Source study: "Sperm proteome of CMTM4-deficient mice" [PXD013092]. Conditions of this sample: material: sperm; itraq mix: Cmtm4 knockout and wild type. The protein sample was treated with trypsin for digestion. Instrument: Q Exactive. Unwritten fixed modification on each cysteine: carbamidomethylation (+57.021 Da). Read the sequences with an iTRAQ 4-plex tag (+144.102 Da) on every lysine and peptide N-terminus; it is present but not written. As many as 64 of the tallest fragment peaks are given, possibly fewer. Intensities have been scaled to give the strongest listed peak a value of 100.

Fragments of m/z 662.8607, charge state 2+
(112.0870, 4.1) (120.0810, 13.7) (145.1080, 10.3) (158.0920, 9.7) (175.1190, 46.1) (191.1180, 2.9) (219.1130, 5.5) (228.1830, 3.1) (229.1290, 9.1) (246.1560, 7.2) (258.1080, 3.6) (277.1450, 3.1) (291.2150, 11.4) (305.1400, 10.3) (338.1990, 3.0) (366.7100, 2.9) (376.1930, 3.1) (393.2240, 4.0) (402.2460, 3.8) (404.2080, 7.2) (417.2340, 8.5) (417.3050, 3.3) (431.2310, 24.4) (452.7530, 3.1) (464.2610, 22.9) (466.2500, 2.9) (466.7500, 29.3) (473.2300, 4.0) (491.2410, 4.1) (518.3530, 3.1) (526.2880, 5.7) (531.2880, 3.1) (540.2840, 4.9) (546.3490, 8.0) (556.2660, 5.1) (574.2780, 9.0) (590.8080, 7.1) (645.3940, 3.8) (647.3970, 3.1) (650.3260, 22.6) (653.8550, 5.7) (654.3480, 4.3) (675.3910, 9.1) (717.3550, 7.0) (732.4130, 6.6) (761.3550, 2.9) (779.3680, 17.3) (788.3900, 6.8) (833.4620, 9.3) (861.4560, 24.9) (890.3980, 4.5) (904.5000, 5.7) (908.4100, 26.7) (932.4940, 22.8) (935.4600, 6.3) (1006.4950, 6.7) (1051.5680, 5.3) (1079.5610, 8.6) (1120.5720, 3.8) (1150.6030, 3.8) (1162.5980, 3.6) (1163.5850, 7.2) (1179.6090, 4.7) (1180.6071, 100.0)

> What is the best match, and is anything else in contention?
KEEGEAFAR - near certain

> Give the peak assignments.
112.0870 [imm R-NH3]; 120.0810 [imm F]; 145.1080 [intact tag]; 158.0920 [y1-NH3]; 175.1190 [y1]; 191.1180 [internal AF-CO]; 219.1130 [internal AF]; 229.1290 [y2-NH3]; 246.1560 [y2]; 258.1080 [internal GEA]; 366.7100 [b4^2]; 393.2240 [y3]; 417.3050 [b1]; 431.2310 [b5^2]; 464.2610 [y4]; 466.7500 [b6^2]; 518.3530 [a2]; 540.2840 [b7^2]; 546.3490 [b2]; 647.3970 [a3]; 650.3260 [y6]; 653.8550 [p-H2O^2]; 654.3480 [p-NH3^2]; 675.3910 [b3]; 732.4130 [b4]; 761.3550 [y7-H2O]; 779.3680 [y7]; 833.4620 [a5]; 861.4560 [b5]; 890.3980 [y8-H2O]; 904.5000 [a6]; 908.4100 [y8]; 932.4940 [b6]; 1051.5680 [a7]; 1079.5610 [b7]; 1150.6030 [b8]

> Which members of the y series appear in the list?
y1, y2, y3, y4, y6, y7 and y8.

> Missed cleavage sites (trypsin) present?
Missed cleavages: 1; C-terminal to K1.

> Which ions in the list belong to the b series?
b1, b2, b3, b4, b5, b6, b7 and b8.